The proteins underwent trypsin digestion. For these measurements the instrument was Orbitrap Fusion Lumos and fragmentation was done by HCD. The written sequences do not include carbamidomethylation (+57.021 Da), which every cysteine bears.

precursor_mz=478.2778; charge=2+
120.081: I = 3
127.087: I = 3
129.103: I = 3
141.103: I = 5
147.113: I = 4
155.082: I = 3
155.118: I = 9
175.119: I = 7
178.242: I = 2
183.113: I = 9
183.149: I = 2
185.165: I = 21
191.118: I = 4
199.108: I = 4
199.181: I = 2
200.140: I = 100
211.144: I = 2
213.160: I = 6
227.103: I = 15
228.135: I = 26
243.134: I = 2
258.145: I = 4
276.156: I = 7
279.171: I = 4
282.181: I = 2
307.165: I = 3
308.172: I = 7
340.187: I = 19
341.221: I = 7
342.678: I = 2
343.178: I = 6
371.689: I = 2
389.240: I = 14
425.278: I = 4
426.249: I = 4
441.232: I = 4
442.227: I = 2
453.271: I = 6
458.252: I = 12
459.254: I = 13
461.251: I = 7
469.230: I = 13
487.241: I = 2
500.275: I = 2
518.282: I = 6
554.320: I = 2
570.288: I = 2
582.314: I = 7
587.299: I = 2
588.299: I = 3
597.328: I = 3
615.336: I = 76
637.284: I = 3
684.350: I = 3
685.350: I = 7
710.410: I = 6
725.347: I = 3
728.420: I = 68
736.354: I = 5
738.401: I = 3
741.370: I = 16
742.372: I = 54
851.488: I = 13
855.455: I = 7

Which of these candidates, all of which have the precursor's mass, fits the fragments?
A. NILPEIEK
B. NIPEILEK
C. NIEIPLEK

A

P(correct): 99%
Peak annotations: 129.10 -> y1-H2O, 147.11 -> y1, 183.15 -> LP-CO internal, 199.11 -> PE-CO internal, 200.14 -> a2, 211.14 -> LP internal, 227.10 -> PE internal, 228.14 -> b2, 243.13 -> EI internal, 258.15 -> y2-H2O, 276.16 -> y2, 308.17 -> y5²⁺, 340.19 -> LPE internal, 341.22 -> b3, 389.24 -> y3, 453.27 -> ILPE internal, 469.23 -> PEIE internal, 500.28 -> y4-H2O, 518.28 -> y4, 597.33 -> y5-H2O, 615.34 -> y5, 710.41 -> y6-H2O, 728.42 -> y6
Another precursor seems to contribute: VLGPEPWR (2+), giving 175.12 -> y1, 213.16 -> b2, 458.25 -> y3, 587.30 -> y4, 684.35 -> y5, 741.37 -> y6